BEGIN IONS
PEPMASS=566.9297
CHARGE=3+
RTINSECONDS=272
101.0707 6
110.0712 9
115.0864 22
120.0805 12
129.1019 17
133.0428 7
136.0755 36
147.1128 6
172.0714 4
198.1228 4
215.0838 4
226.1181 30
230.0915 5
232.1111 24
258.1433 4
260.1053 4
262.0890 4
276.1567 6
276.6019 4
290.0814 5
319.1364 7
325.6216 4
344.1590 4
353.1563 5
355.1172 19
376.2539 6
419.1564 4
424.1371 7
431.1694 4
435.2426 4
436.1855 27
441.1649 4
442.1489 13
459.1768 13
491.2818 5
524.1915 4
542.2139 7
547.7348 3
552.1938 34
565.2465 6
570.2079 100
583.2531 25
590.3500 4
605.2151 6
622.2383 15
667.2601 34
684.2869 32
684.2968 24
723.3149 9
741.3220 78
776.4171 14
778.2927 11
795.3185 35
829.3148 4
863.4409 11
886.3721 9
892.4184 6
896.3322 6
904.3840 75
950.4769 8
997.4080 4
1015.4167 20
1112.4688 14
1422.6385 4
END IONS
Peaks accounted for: 120.0805: imm. F; 129.1019: y1-H2O; 133.0428: a1; 147.1128: y1; 232.1111: a2; 260.1053: b2; 376.2539: y3; 431.1694: b4; 491.2818: y4; 590.3500: y5; 776.4171: y7; 863.4409: y8; 950.4769: y9; 1422.6385: y14-NH3
Candidate sequences:
1. C[+57.0215]VGNFGNSSGEVDTKK: 0.90
Molecular formula: C69H111N21O27S | Precursor mass error: -0.4 ppm | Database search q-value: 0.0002

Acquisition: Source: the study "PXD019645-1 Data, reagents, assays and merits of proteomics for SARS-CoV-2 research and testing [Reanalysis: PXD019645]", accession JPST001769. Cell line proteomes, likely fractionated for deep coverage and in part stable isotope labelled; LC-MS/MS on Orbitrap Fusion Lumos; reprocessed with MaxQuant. Protease: trypsin. The mass spectrometer was Orbitrap Fusion Lumos.